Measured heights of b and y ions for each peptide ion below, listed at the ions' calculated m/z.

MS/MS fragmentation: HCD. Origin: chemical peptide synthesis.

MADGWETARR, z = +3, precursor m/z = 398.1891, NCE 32
175.119 (Intensität 41.0) y1
203.085 (Intensität 4.0) b2
252.156 (Intensität 9.0) y4²⁺
316.677 (Intensität 4.0) y5²⁺
402.257 (Intensität 1.0) y3
409.717 (Intensität 6.0) y6²⁺
438.228 (Intensität 100.0) y7²⁺
495.741 (Intensität 35.0) y8²⁺
503.305 (Intensität 7.0) y4
531.260 (Intensität 53.0) y9²⁺
632.347 (Intensität 6.0) y5

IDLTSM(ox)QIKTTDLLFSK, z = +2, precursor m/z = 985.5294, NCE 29
147.113 (Intensität 28.6) y1
229.118 (Intensität 21.4) b2
234.145 (Intensität 92.9) y2
342.202 (Intensität 14.3) b3
381.213 (Intensität 100.0) y3
443.250 (Intensität 21.4) b4
494.297 (Intensität 35.7) y4
607.381 (Intensität 64.3) y5
682.342 (Intensität 28.6) b12²⁺
720.892 (Intensität 14.3) y12²⁺
722.408 (Intensität 7.1) y6
738.884 (Intensität 14.3) b13²⁺
764.408 (Intensität 35.7) y13²⁺
805.376 (Intensität 28.6) b7
814.932 (Intensität 42.8) y14²⁺
823.456 (Intensität 14.3) y7
871.474 (Intensität 71.4) y15²⁺
918.460 (Intensität 28.6) b8
924.504 (Intensität 42.8) y8
928.987 (Intensität 14.3) y16²⁺
1052.599 (Intensität 64.3) y9
1147.603 (Intensität 14.3) b10
1165.683 (Intensität 28.6) y10
1293.741 (Intensität 21.4) y11
1363.677 (Intensität 28.6) b12
1440.777 (Intensität 7.1) y12
1476.761 (Intensität 14.3) b13
1527.809 (Intensität 14.3) y13
1589.845 (Intensität 14.3) b14

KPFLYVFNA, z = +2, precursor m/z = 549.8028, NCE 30
204.098 (Intensität 34.0) y2
226.155 (Intensität 9.0) b2
325.189 (Intensität 2.0) b5²⁺
351.166 (Intensität 8.0) y3
373.223 (Intensität 7.0) b3
374.723 (Intensität 1.0) b6²⁺
486.307 (Intensität 14.0) b4
505.279 (Intensität 1.0) b8²⁺
649.371 (Intensität 45.0) b5
748.439 (Intensität 100.0) b6
895.508 (Intensität 51.0) b7
1009.551 (Intensität 4.0) b8

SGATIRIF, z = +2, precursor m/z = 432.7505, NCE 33
145.061 (Intensität 71.0) b2
166.086 (Intensität 10.0) y1
216.098 (Intensität 16.0) b3
279.170 (Intensität 4.0) y2
293.669 (Intensität 2.0) b6²⁺
317.146 (Intensität 4.0) b4
325.205 (Intensität 3.0) y5²⁺
435.271 (Intensität 34.0) y3
548.355 (Intensität 64.0) y4
586.331 (Intensität 11.0) b6
649.403 (Intensität 100.0) y5
699.415 (Intensität 2.0) b7
720.440 (Intensität 45.0) y6
777.462 (Intensität 31.0) y7

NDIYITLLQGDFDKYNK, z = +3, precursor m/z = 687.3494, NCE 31
147.113 (Intensität 10.0) y1
230.077 (Intensität 100.0) b2
261.156 (Intensität 12.0) y2
334.174 (Intensität 2.0) y5²⁺
343.161 (Intensität 75.0) b3
424.219 (Intensität 12.0) y3
506.225 (Intensität 7.0) b4
552.314 (Intensität 13.0) y4
557.762 (Intensität 12.0) y9²⁺
614.304 (Intensität 21.0) y10²⁺
667.341 (Intensität 7.0) y5
670.846 (Intensität 17.0) y11²⁺
721.370 (Intensität 51.0) y12²⁺
777.912 (Intensität 44.0) y13²⁺
814.409 (Intensität 12.0) y6
859.443 (Intensität 63.0) y14²⁺
915.985 (Intensität 18.0) y15²⁺
929.436 (Intensität 6.0) y7
973.499 (Intensität 3.0) y16²⁺
986.458 (Intensität 49.0) y8
1114.516 (Intensität 27.0) y9
1227.600 (Intensität 25.0) y10
1340.684 (Intensität 10.0) y11
1441.732 (Intensität 10.0) y12

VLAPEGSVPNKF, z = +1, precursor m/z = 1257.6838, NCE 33
213.160 (Intensität 8.0) b2
284.197 (Intensität 7.0) b3
294.181 (Intensität 35.0) y2
381.250 (Intensität 7.0) b4
408.224 (Intensität 12.0) y3
505.277 (Intensität 100.0) y4
567.314 (Intensität 4.0) b6
604.345 (Intensität 9.0) y5
654.346 (Intensität 10.0) b7
748.399 (Intensität 9.0) y7
753.414 (Intensität 6.0) b8
974.494 (Intensität 22.0) y9
1045.531 (Intensität 8.0) y10

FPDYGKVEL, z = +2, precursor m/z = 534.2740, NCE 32
132.102 (Intensität 13.0) y1
245.128 (Intensität 10.0) b2
261.145 (Intensität 2.0) y2
360.155 (Intensität 8.0) b3
460.740 (Intensität 100.0) y8²⁺
468.727 (Intensität 2.0) b8²⁺
488.308 (Intensität 4.0) y4
523.219 (Intensität 3.0) b4
545.329 (Intensität 16.0) y5
580.240 (Intensität 2.0) b5
708.393 (Intensität 24.0) y6
807.404 (Intensität 7.0) b7
823.420 (Intensität 37.0) y7
920.472 (Intensität 16.0) y8
936.446 (Intensität 5.0) b8

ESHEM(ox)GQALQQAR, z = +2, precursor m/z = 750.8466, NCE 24
175.119 (Intensität 12.2) y1
246.156 (Intensität 9.8) y2
354.141 (Intensität 14.6) b3
374.215 (Intensität 14.6) y3
483.183 (Intensität 24.4) b4
502.273 (Intensität 26.8) y4
615.357 (Intensität 12.2) y5
630.219 (Intensität 17.1) b5
642.809 (Intensität 100.0) y11²⁺
686.325 (Intensität 29.3) y12²⁺
686.394 (Intensität 17.1) y6
814.453 (Intensität 4.9) y7
815.299 (Intensität 9.8) b7
871.474 (Intensität 34.2) y8
886.336 (Intensität 7.3) b8
999.420 (Intensität 9.8) b9
1018.510 (Intensität 29.3) y9
1127.479 (Intensität 7.3) b10
1147.552 (Intensität 21.9) y10
1255.537 (Intensität 7.3) b11
1326.574 (Intensität 7.3) b12

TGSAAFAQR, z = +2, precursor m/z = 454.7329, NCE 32
159.076 (Intensität 61.0) b2
175.119 (Intensität 22.0) y1
246.108 (Intensität 18.0) b3
261.145 (Intensität 3.0) y4²⁺
296.664 (Intensität 1.0) y5²⁺
303.178 (Intensität 9.0) y2
317.146 (Intensität 3.0) b4
374.215 (Intensität 38.0) y3
388.183 (Intensität 2.0) b5
521.283 (Intensität 85.0) y4
592.320 (Intensität 100.0) y5
663.357 (Intensität 50.0) y6
750.389 (Intensität 49.0) y7
807.411 (Intensität 29.0) y8

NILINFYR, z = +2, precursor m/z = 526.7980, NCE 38
175.119 (Intensität 16.0) y1
228.134 (Intensität 36.0) b2
338.182 (Intensität 4.0) y2
341.218 (Intensität 19.0) b3
485.251 (Intensität 6.0) y3
599.294 (Intensität 31.0) y4
712.378 (Intensität 52.0) y5
825.462 (Intensität 100.0) y6

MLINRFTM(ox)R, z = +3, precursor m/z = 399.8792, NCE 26
175.119 (Intensität 3.0) y1
245.132 (Intensität 7.0) b2
420.711 (Intensität 11.0) y6²⁺
477.253 (Intensität 100.0) y7²⁺
533.795 (Intensität 83.0) y8²⁺

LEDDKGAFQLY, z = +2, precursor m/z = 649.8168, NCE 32
182.081 (Intensität 100.0) y1
243.134 (Intensität 63.0) b2
295.165 (Intensität 64.0) y2
358.161 (Intensität 8.0) b3
423.224 (Intensität 4.0) y3
438.709 (Intensität 10.0) b8²⁺
473.188 (Intensität 10.0) b4
502.738 (Intensität 18.0) b9²⁺
559.280 (Intensität 4.0) b10²⁺
570.292 (Intensität 3.0) y4
601.283 (Intensität 11.0) b5
658.304 (Intensität 9.0) b6
698.351 (Intensität 2.0) y6
729.341 (Intensität 35.0) b7
826.446 (Intensität 4.0) y7
876.410 (Intensität 52.0) b8
941.473 (Intensität 6.0) y8
1004.468 (Intensität 80.0) b9
1056.500 (Intensität 21.0) y9
1117.552 (Intensität 10.0) b10
1185.542 (Intensität 5.0) y10

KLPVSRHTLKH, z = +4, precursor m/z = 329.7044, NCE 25
156.077 (Intensität 75.0) y1
242.186 (Intensität 3.0) b2
249.655 (Intensität 14.0) y4²⁺
284.172 (Intensität 6.0) y2
358.877 (Intensität 100.0) y9³⁺
396.235 (Intensität 5.0) y6²⁺
396.572 (Intensität 22.0) y10³⁺
397.256 (Intensität 6.0) y3
409.753 (Intensität 5.0) b7²⁺
439.751 (Intensität 25.0) y7²⁺
460.277 (Intensität 20.0) b8²⁺
489.286 (Intensität 25.0) y8²⁺
498.303 (Intensität 4.0) y4
516.819 (Intensität 4.0) b9²⁺
537.812 (Intensität 32.0) y9²⁺
919.547 (Intensität 8.0) b8

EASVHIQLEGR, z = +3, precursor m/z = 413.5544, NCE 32
175.119 (Intensität 17.0) y1
201.087 (Intensität 3.0) b2
232.140 (Intensität 71.0) y2
237.637 (Intensität 4.0) y4²⁺
361.183 (Intensität 78.0) y3
426.738 (Intensität 100.0) y7²⁺
474.267 (Intensität 70.0) y4
476.272 (Intensität 14.0) y8²⁺
519.788 (Intensität 26.0) y9²⁺
555.307 (Intensität 6.0) y10²⁺
602.326 (Intensität 80.0) y5
715.410 (Intensität 82.0) y6
852.469 (Intensität 20.0) y7